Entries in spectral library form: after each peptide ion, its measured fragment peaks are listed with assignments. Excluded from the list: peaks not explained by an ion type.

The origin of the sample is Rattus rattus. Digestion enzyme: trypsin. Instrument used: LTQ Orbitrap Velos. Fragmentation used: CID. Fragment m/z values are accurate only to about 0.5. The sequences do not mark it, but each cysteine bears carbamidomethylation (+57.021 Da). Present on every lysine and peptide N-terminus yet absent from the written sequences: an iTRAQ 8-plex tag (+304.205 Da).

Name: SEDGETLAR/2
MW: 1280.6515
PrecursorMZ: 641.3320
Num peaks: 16
392.40 10 b1
460.36 33 y4
461.34 8 y4 13C
503.32 7 b2-18
521.33 25 b2
522.32 5 b2 13C
618.28 5 b3-18
646.26 100 y6
647.24 32 y6 13C
761.23 23 y7
762.19 10 y7 13C
822.16 24 b5
823.23 7 b5 13C
890.17 17 y8
891.21 8 y8 13C
923.13 10 b6
Probability correct: 99%

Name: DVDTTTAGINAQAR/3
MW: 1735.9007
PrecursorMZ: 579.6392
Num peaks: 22
401.13 11 y8(2+)
445.38 17 y4
446.48 5 y4 13C
451.57 64 y9(2+)
495.95 100 b7-18(2+)
504.73 11 b7(2+)
519.39 6 b2
524.44 9 b8-18(2+)
533.23 18 b8(2+)
542.29 11 y5-17
543.45 5 y5-17 13C
589.94 13 b9(2+)
634.30 9 b3
672.33 15 y6
682.40 32 b11(2+)
729.24 71 y7
730.21 23 y7 13C
735.21 7 b4
746.37 6 b12(2+)
782.30 8 b13(2+)
800.24 14 y8
801.25 6 y8 13C
Probability correct: 99%

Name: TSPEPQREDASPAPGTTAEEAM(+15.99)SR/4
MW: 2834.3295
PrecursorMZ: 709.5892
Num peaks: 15
409.26 5 y3
480.28 7 y4
583.44 22 y11(2+)
609.29 12 y5
610.33 3 y5 13C
667.53 3 y13(2+)
719.44 2 b4
738.40 21 y6
739.39 5 y6 13C
752.05 14 b11(2+)
809.45 15 y7
810.41 6 y7 13C
836.13 100 b13(2+)
910.47 3 y8
913.15 7 b15(2+)
Probability correct: 99%

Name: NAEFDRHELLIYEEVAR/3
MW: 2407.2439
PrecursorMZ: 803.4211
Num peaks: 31
345.33 14 y3
419.31 26 b1
474.31 26 y4
490.32 12 b2
519.22 18 b6(2+)
603.35 14 y5
619.47 34 b3
652.49 31 b8(2+)
686.68 9 y11(2+)
709.15 52 b9(2+)
764.73 100 y12(2+)
822.27 34 y13(2+) or b11(2+)
879.50 44 y7
880.53 24 y7 13C
881.49 79 b5
882.48 22 b5 13C
886.71 11 y14-18(2+)
895.70 37 y14(2+)
903.66 9 b12(2+)
968.26 20 b13(2+)
992.58 28 y8
993.63 12 y8 13C
995.84 38 y16(2+)
1032.72 27 b14(2+)
1037.66 9 b6
1105.60 50 y9
1106.67 30 y9 13C
1234.65 16 y10
1235.83 11 y10 13C
1371.74 26 y11
1372.81 17 y11 13C
Probability correct: 99%